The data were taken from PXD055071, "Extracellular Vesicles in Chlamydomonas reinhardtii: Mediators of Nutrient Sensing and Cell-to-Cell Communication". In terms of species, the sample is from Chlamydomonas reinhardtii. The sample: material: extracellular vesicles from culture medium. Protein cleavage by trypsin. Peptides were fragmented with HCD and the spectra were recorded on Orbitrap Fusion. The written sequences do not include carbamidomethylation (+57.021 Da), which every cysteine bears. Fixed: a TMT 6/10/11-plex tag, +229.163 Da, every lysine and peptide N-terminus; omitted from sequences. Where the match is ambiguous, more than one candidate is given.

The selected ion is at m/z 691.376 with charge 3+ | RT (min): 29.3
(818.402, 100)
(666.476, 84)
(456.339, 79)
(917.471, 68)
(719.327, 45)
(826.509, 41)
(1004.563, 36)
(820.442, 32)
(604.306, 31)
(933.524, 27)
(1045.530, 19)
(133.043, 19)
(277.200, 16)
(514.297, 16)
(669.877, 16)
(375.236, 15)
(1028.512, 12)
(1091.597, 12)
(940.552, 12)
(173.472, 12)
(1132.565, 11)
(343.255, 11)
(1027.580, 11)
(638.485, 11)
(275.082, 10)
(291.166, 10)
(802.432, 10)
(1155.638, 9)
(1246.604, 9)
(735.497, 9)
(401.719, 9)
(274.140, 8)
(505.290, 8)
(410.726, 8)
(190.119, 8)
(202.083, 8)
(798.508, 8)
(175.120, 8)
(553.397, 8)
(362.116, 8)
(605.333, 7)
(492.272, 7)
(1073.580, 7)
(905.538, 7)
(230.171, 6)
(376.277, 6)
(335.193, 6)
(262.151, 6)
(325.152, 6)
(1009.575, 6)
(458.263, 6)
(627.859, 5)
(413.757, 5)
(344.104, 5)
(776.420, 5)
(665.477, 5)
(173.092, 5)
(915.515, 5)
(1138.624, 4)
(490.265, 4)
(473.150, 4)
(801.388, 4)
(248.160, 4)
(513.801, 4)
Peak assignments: 175.120 is y1; 262.151 is y2; 375.236 is y3; 490.265 is y4; 604.306 is y5; 719.327 is y6; 818.402 is y7; 917.471 is y8; 1045.530 is y9; 1132.565 is y10; 1246.604 is y11; 343.255 is b1; 456.339 is b2; 553.397 is b3; 666.476 is b4; 826.509 is b5; 940.552 is b6; 1027.580 is b7; 1155.638 is b8; 1028.512 is y9-NH3; 1009.575 is b7-H2O; 1138.624 is b8-NH3; 638.485 is a4; 798.508 is a5; 202.083 is int. NS; 275.082 is int. CN; 344.104 is int. CNS-H2O; 362.116 is int. CNS; 133.043 is imm. C(cam); 230.171 is cleaved tag
Best match: LLPLCNSQVVDNDLSR
Confidence: secure
Other candidates: none in contention
Mods: only the fixed ones | Chemical formula: C85[13C]4H151N24[15N]O29S | Theoretical neutral mass: 2071.0935 Da | Share of listed intensity explained: 67% | Backbone bonds with an ion: 15 of 15 | Neutral mass: 2071.106 Da | Order not fixed by the main ion series: none